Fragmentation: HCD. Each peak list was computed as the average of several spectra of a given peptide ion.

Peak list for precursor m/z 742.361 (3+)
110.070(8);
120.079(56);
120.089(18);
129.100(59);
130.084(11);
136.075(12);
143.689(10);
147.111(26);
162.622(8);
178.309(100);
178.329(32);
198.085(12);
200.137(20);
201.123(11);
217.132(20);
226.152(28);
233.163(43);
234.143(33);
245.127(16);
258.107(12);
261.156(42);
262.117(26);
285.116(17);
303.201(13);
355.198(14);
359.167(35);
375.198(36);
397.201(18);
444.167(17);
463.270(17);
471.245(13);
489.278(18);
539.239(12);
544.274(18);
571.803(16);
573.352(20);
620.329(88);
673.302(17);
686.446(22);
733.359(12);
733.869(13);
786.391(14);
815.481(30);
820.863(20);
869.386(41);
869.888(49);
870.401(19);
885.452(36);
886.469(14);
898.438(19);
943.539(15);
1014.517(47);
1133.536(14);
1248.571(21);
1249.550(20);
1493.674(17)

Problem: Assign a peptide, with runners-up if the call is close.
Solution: LFNLPFNMN[Deamidated]TFHQMWGVK
Confidence in the match: probable, 90%
Next best: LFNLPFN[Deamidated]MNTFHQMWGVK (unlikely, 10%)

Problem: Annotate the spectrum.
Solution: immonium H = 110.070, immonium F = 120.079, y1-H2O = 129.100, y1-NH3 = 130.084, y1 = 147.111, a2 = 233.163, b2 = 261.156, y3 = 303.201, int(PFN) = 359.167, b3 = 375.198, y4 = 489.278, y13(2+) = 820.863, y14(2+) = 869.386, y14(2+)+i = 869.888, y14(2+)+2i = 870.401, y9 = 1133.536, y10 = 1248.571, y12 = 1493.674

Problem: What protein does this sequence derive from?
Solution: UDP-galactopyranose mutase (glf, P37747), residues 90 to 107.

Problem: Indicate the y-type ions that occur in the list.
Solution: y1, y3, y4, y9, y10, y12, y13 and y14.

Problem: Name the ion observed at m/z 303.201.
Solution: Identity of m/z 303.201: y3 - the last 3 residues (GVK), charge 1+.